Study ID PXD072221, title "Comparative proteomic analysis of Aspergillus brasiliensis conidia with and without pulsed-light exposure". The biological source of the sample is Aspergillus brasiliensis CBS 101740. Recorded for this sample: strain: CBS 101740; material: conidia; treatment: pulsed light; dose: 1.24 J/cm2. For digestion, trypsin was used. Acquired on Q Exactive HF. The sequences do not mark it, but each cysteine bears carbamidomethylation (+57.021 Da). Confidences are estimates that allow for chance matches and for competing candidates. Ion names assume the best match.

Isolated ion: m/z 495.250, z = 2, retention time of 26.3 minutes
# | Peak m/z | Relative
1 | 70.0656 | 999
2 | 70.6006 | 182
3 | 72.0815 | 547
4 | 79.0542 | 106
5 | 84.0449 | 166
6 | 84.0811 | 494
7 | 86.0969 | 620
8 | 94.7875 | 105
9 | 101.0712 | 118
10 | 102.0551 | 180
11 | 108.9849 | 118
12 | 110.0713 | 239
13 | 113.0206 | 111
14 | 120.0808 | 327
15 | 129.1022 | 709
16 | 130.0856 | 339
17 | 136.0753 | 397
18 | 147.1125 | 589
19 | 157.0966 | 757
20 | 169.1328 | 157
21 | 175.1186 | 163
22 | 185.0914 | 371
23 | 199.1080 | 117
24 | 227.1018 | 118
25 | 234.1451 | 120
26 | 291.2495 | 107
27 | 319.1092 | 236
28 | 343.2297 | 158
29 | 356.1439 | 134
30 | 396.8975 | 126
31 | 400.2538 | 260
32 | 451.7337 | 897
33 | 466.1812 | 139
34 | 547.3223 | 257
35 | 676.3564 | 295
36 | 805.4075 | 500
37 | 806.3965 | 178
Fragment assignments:
147.1125 → y1+ +K
343.2297 → y3+ +PV
400.2538 → y4+ +G
547.3223 → y5+ +F
805.4075 → y7+ +EE
451.7337 → y8++ +P
185.0914 → b2+ +SP
129.1022 → y1-H2O+
130.0856 → y1-NH3+
157.0966 → a2+
199.1080 → int PE-CO
227.1018 → int PE
356.1439 → int PEE
70.0656 → P immonium
72.0815 → V immonium
84.0449 → E-H2O immonium
84.0811 → K-NH3 immonium
102.0551 → E immonium
120.0808 → F immonium
Proposed peptides:
1. SPEEFGPVK (confidence 99%)
Theoretical neutral mass: 988.4866 Da
Cleavages seen: 6 of 8
Source protein: CENP-V/GFA domain-containing protein (ASPBRDRAFT_51451, A0A1L9UVM2)
Position in protein: 43-51
Species: Aspergillus brasiliensis